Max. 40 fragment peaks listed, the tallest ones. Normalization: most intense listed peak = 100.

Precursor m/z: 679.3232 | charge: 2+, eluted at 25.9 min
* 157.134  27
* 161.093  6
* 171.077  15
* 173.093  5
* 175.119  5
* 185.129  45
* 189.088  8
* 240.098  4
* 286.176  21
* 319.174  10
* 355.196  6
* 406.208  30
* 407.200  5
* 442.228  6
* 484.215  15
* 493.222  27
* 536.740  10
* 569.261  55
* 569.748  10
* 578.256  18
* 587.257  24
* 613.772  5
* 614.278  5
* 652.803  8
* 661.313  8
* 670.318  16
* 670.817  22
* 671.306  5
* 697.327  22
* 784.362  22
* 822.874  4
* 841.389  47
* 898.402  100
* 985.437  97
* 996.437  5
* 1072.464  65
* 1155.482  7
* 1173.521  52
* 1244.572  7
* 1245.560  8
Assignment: LATSSGGSQYSGSR (99%)
Mods: none; Calculated monoisotopic mass: 1356.6270 Da; Precursor mass error: +3.6 ppm; Intensity explained: 94%; Protein match: Transcription factor Dp family member 3 (TFDP3, Q5H9I0); Position in protein: 366-379; Organism: Homo sapiens; Order not shown by the fragments: G12-S13
Ions assigned: y1 (175.119), y3 (319.174), y4 (406.208), y5 (569.261), y6 (697.327), y7 (784.362), y8 (841.389), y9 (898.402), y10 (985.437), y10^2 (493.222), y11 (1072.464), y11^2 (536.740), y12 (1173.521), y12^2 (587.257), y13 (1244.572), b2 (185.129), b3 (286.176), b8 (661.313), y10-H2O^2 (484.215), y12-H2O (1155.482), y12-H2O^2 (578.256), y13-H2O^2 (613.772), y13-NH3^2 (614.278), b4-H2O (355.196), b5-H2O (442.228), a2 (157.134), prec-H2O^2 (670.318), prec-NH3^2 (670.817), int TS-CO (161.093), int TS-H2O (171.077), int AT (173.093), int TS (189.088)

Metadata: The sample was obtained from Homo sapiens. Which fragmentation method? HCD.